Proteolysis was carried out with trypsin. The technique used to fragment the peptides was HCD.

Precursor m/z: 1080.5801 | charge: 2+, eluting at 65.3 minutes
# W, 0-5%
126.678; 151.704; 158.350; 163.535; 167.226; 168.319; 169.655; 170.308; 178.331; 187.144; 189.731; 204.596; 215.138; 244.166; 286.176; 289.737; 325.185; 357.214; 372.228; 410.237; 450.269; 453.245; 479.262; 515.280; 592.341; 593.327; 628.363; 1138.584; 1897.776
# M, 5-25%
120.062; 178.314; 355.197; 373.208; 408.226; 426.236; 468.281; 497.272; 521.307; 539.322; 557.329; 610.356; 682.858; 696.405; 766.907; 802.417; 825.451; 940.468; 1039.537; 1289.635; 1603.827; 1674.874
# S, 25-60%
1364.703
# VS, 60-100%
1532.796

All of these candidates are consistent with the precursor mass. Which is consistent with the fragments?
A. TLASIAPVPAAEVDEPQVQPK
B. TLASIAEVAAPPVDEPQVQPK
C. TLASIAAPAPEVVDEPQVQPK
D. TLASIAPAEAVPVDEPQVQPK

The answer is C.

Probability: 99%
Matched peaks: 244.166 y2 +PK, 372.228 y3 +Q, 696.405 y6 +PQV, 825.451 y7 +E, 940.468 y8 +D, 1039.537 y9 +V, 1364.703 y12 +PEV, 682.858 y12(2+), 1532.796 y14 +PA, 766.907 y14(2+), 1603.827 y15 +A, 802.417 y15(2+), 1674.874 y16 +A, 215.138 b2 +TL, 286.176 b3 +A, 373.208 b4 +S, 557.329 b6 +IA, 628.363 b7 +A, 355.197 b4-18, 468.281 b5-18, 539.322 b6-18, 610.356 b7-18, 187.144 a2, 325.185 int(PQV), 453.245 int(PQVQ), 593.327 int(PAPEVV)